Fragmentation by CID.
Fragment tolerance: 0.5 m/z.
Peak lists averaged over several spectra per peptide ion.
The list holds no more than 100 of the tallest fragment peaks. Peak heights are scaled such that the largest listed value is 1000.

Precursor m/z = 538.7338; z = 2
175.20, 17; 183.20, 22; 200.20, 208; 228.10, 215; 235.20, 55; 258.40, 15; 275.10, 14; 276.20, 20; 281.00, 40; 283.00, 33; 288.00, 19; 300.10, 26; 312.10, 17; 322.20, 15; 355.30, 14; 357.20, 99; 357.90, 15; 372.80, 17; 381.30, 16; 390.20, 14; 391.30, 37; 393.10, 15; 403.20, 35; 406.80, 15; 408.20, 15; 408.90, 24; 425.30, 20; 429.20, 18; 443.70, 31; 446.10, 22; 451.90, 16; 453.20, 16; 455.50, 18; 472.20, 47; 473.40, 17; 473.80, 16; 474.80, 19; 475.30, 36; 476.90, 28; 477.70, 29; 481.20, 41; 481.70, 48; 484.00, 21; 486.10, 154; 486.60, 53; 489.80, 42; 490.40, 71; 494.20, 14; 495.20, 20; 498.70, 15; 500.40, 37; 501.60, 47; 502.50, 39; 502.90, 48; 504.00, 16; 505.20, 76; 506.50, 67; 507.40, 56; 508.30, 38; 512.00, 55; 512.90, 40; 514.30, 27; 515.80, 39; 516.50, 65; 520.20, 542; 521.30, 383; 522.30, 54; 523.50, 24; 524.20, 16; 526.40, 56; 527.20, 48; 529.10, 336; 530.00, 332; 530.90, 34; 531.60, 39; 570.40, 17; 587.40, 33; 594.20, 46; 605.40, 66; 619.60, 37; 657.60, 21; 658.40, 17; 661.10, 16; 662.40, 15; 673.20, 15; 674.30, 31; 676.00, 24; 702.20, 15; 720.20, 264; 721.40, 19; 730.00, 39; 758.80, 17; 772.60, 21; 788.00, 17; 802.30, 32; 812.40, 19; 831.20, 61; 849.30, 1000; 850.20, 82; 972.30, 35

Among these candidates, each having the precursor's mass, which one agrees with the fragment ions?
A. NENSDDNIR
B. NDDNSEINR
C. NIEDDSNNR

Selected: C, NIEDDSNNR. A count of matched b and y ions gives 4 for A, 4 for B and 14 for C.

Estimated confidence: 0.99
Fragment ions: {"403.20": "y3 +NNR", "605.40": "y5 +DS", "720.20": "y6 +D", "849.30": "y7 +E", "228.10": "b2 +NI", "357.20": "b3 +E", "674.30": "b6 +DDS", "200.20": "a2", "850.20": "y7+i"}